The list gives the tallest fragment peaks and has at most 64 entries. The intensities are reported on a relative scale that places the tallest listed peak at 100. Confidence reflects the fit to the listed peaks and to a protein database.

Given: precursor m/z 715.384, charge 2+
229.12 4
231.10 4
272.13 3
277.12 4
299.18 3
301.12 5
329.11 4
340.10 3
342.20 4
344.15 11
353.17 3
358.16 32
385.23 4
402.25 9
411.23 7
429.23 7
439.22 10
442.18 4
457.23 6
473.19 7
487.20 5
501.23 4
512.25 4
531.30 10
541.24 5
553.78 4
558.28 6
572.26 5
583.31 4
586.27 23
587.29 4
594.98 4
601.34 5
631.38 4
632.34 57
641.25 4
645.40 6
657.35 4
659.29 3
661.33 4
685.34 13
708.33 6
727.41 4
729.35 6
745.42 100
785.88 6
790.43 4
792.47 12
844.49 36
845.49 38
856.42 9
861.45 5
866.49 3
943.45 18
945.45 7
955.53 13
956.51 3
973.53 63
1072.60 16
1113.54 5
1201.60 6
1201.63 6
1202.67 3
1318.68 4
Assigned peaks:
* 402.25 = y3 +NLR
* 632.34 = y5 +TE
* 745.42 = y6 +L
* 844.49 = y7 +V
* 973.53 = y8 +E
* 1072.60 = y9 +V
* 1201.63 = y10 +E
* 229.12 = b2 +LD
* 358.16 = b3 +E
* 457.23 = b4 +V
* 586.27 = b5 +E
* 685.34 = b6 +V
* 727.41 = y6-H2O
* 955.53 = y8-H2O
* 956.51 = y8-NH3
* 439.22 = b4-H2O
* 429.23 = a4
* 558.28 = a5
* 231.10 = internal TE
* 342.20 = internal EVL
* 344.15 = internal DEV
* 845.49 = y7 13C
First choice: LDEVEVLTENLR (0.99)
Mods: none | Calculated monoisotopic mass: 1428.7460 Da | Cleavages seen: 7 of 11 | Residues whose order the peaks leave open: L1-D2, T8-E9, N10-R12

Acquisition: The sample comes from Homo sapiens. The digesting enzyme was trypsin. The instrument used was timsTOF Pro.